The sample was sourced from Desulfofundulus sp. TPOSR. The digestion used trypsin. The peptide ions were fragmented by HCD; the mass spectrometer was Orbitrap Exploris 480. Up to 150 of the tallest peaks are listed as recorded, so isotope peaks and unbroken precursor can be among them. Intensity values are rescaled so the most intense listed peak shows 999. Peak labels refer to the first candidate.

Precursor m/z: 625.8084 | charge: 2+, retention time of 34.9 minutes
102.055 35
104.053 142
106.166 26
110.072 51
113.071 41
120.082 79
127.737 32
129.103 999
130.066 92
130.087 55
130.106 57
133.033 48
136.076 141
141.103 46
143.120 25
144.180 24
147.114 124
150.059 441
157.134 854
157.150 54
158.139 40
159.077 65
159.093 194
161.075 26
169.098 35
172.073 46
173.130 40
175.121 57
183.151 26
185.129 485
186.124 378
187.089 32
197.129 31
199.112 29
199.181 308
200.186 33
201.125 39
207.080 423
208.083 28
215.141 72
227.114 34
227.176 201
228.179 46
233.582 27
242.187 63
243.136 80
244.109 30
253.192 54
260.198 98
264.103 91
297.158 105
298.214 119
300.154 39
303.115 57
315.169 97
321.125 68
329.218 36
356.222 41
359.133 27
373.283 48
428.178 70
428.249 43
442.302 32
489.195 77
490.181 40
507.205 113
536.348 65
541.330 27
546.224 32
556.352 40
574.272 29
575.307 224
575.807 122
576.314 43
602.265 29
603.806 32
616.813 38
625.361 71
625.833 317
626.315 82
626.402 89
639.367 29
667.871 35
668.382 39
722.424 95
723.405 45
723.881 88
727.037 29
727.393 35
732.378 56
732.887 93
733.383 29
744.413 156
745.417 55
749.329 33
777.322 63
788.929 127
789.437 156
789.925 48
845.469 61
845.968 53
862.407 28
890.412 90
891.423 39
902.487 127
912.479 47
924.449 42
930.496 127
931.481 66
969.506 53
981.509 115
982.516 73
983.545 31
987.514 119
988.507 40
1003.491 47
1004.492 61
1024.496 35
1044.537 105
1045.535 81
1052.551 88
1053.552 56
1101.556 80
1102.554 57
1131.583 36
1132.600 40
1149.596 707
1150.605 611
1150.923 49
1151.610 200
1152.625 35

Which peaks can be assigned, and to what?
150.059 -> y1 | 207.080 -> y2 | 159.093 -> imm W | 744.413 -> b8 | 104.053 -> imm M | 930.496 -> b9 | 987.514 -> b10 | 507.205 -> y5 | 1044.537 -> b11 | 315.169 -> int SIGG | 264.103 -> y3 | 1045.535 -> b11 isotope | 1101.556 -> b12 | 321.125 -> y4 | 242.187 -> b2 | 1102.554 -> b12 isotope | 303.115 -> y4-H2O | 745.417 -> b8 isotope | 969.506 -> b10-H2O | 912.479 -> b9-H2O | 172.073 -> int GGG | 556.352 -> b6 | 329.218 -> b3 | 727.393 -> b8-NH3 | 442.302 -> b4 | 208.083 -> y2 isotope

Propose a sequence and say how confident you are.
KLSIGGGMWGGGM
Confidence in the match: 99%

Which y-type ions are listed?
y1, y2, y3, y4 and y5.

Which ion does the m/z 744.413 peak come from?
That's b8 at m/z 744.413, in other words the first 8 residues (KLSIGGGM), charge 1+.

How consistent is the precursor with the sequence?
+6.0 ppm, based on a calculated m/z of 625.8047.

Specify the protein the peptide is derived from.
Thiamine thiazole synthase (thi4, A0A1M6K7G9, Desulfofundulus thermosubterraneus), residues 57 to 69.